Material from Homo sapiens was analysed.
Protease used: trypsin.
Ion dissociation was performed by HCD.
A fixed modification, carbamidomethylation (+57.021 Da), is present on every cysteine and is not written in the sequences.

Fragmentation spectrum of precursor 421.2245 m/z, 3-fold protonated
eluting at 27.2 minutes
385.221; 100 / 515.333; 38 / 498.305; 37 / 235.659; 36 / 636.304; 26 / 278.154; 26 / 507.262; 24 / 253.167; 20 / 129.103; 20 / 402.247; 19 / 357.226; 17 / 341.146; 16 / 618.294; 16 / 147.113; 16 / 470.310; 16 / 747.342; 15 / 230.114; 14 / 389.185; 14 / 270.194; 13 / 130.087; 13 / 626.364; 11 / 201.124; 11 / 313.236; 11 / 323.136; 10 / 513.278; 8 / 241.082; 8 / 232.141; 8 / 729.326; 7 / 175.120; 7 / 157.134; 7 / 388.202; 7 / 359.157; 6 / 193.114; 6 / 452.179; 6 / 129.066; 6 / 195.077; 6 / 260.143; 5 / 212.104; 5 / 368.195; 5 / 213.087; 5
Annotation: 147.113: y1 +K | 278.154: y2 +M | 507.262: y4 +TQ | 636.304: y5 +E | 270.194: b2 +LR | 385.221: b3 +D | 193.114: b3++ | 498.305: b4 +I | 626.364: b5 +Q | 129.103: y1-H2O | 130.087: y1-NH3 | 260.143: y2-H2O | 388.202: y3-H2O | 389.185: y3-NH3 | 618.294: y5-H2O | 747.342: y6-NH3 | 253.167: b2-NH3 | 368.195: b3-NH3 | 357.226: a3 | 470.310: a4 | 212.104: int(TQ-H2O) | 230.114: int(TQ) | 341.146: int(QET-H2O) | 359.157: int(QET) | 513.278: int(RDIQ)
Peptide call: LRDIQETQMK [very high, 99%]
PTMs: none; Error: +1.6 ppm; Backbone bonds with an ion: 7 of 9; From protein: Transmembrane channel-like protein 7 (TMC7, Q7Z402); Location: 103-112